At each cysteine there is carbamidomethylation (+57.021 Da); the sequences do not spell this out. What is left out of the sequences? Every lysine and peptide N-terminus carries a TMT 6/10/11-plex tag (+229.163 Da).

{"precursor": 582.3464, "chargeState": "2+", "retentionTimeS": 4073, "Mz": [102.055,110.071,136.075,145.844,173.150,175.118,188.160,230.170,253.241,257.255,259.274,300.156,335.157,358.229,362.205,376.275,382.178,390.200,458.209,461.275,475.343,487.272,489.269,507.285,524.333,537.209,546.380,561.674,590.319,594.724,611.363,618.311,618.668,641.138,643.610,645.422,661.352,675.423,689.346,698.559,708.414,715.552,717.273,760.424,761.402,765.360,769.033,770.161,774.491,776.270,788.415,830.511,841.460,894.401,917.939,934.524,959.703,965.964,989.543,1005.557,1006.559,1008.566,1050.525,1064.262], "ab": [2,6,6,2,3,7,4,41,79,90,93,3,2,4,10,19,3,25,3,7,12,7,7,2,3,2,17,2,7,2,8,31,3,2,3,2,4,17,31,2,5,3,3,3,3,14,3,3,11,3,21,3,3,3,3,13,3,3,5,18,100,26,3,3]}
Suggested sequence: AMGEAVK
Confidence: fair
Competing matches: -
Neutral mass: 1162.678 Da
Peak labels: 376.275 (y1); 475.343 (y2); 546.380 (y3); 675.423 (y4); 489.269 (b3); 618.311 (b4); 689.346 (b5); 788.415 (b6); 461.275 (a3); 590.319 (a4); 661.352 (a5); 760.424 (a6); 102.055 (immonium E); 230.170 (cleaved tag)
Another precursor seems to contribute: QEYDESGPSIVHR (3+), giving 175.118 (y1); 487.272 (b2); 524.333 (y4); 611.363 (y5); 708.414 (y6); 765.360 (b4); 894.401 (b5)

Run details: Sample species: Mytilus galloprovincialis. Sample details: run type: fraction series; material: gills; mixed conditions: control, solvent control (acetone) and TDCPP 10 µg/L at 7 and 28 days; extract: high pH reversed-phase peptide fraction; fraction: fraction 4. Proteins were cut into peptides with trypsin. Tandem mass spectra were obtained on LTQ Orbitrap Elite.